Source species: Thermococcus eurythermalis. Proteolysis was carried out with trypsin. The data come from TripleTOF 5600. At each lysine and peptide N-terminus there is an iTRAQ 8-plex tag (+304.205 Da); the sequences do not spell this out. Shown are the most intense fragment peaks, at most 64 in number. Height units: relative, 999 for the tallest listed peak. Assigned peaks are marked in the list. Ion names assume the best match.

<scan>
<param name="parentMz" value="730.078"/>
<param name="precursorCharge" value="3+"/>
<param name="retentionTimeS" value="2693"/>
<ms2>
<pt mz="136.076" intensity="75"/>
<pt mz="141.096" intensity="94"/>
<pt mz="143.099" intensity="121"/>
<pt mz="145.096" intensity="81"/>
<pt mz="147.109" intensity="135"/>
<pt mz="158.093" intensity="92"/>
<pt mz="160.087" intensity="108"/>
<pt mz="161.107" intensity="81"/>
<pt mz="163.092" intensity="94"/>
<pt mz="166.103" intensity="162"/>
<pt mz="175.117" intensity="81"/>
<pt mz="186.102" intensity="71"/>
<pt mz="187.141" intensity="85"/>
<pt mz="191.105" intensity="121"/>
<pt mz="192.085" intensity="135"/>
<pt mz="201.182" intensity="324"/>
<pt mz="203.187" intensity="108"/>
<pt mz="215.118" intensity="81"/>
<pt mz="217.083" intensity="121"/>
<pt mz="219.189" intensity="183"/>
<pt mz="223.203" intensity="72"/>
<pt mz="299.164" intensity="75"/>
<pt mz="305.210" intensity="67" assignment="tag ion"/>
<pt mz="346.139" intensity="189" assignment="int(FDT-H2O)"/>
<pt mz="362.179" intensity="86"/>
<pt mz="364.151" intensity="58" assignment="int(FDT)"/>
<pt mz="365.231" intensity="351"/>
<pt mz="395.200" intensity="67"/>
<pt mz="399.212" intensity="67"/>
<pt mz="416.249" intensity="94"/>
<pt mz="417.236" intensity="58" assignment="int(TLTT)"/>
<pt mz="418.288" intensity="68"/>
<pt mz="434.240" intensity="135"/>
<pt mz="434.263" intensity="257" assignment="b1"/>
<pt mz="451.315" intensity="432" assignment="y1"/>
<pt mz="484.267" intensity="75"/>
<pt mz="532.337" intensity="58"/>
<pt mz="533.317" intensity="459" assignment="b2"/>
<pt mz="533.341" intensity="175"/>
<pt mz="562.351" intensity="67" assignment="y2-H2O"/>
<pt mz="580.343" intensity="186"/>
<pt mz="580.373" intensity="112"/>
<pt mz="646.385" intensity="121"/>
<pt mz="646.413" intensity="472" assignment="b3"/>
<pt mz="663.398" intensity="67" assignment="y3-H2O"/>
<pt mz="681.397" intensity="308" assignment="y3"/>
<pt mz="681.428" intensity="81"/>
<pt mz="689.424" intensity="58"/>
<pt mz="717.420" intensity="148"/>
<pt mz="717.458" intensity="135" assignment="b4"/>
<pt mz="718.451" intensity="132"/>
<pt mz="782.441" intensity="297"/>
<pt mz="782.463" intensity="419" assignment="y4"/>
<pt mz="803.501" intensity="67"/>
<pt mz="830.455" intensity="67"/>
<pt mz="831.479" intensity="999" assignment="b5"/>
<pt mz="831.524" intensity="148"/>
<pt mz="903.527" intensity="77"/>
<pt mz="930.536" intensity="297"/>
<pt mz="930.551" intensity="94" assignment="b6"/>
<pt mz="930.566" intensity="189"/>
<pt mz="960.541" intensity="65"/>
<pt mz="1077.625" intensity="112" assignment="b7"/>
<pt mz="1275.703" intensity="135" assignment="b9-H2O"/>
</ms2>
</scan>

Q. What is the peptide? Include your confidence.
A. EVLANVFDTLTTEK, probability 99%

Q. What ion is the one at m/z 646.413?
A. The peak at m/z 646.413 comes from b3, that is, the first 3 residues (EVL), charge 1+.

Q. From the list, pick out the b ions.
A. b1, b2, b3, b4, b5, b6 and b7.

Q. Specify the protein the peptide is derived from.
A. tRNA N6-adenosine threonylcarbamoyltransferase (kae1, A0A097QRZ7), residues 22 to 35.

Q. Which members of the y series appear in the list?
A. y1, y3 and y4.